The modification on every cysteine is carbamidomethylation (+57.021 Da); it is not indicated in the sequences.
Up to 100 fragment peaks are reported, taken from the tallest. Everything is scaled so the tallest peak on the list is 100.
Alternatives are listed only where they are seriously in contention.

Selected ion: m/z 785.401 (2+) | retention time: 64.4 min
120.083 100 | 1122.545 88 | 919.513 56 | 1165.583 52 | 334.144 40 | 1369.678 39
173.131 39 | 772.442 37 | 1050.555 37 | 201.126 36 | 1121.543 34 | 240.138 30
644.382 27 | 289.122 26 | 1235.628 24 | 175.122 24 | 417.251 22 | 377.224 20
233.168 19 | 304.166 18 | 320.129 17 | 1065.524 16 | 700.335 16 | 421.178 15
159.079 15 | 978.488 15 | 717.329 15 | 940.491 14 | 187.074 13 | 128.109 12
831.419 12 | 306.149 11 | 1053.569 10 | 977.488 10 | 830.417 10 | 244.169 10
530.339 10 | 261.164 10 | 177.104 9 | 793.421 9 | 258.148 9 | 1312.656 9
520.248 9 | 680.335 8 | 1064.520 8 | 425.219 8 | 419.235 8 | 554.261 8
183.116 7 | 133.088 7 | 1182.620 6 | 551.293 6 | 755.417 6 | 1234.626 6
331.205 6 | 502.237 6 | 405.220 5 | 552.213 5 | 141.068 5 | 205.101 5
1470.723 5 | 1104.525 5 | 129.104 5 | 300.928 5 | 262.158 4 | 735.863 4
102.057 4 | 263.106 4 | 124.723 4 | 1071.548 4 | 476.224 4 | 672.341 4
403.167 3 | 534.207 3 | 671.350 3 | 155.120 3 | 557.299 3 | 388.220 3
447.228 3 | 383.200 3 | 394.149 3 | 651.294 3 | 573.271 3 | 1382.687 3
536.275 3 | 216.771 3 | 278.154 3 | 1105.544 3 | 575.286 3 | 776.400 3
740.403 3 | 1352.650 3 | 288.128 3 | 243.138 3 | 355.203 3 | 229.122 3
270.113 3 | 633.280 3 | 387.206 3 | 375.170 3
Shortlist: {"VTGFDMFQNLLER": "99%"}
Elemental formula: C70H108N18O21S; Monoisotopic mass: 1568.7657 Da; Intensity explained: 55%; Backbone bonds with an ion: 12 of 12; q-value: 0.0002
Annotation:
102.057,Imm-E
120.083,Imm-F
141.068,TG-H2O internal
159.079,TG internal
173.131,a2
175.122,y1
177.104,GF-CO internal
183.116,b2-H2O
201.126,b2
205.101,GF internal
240.138,b3-H2O
243.138,LE internal
258.148,b3
263.106,FD internal
304.166,y2
306.149,TGF internal
320.129,GFD internal
377.224,a4
387.206,b4-H2O
394.149,FDM internal
405.220,b4
417.251,y3
421.178,TGFD internal
502.237,b5-H2O
520.248,b5
530.339,y4
633.280,b6-H2O
644.382,y5
651.294,b6
735.863,y12²⁺
755.417,y6-NH3
772.442,y6
776.400,precursor-H2O²⁺
919.513,y7
1050.555,y8
1165.583,y9
1312.656,y10
1352.650,y11-NH3
1369.678,y11
1470.723,y12
Likely co-fragmented peptide: DAFLGSFLYEYSR [z=2] - b2 187.074, b3 334.144, y3 425.219, b4 447.228, y4 554.261, y5 717.329, y6 830.417, y7 977.488, y8 1064.520, y9 1121.543, y10 1234.626

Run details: Recorded for this sample: material: bacterial cells; medium: meat simulation medium; time: exponential growth phase. Peptides were produced with trypsin as the protease. Fragment spectra were generated by HCD and measured on Q Exactive HF-X.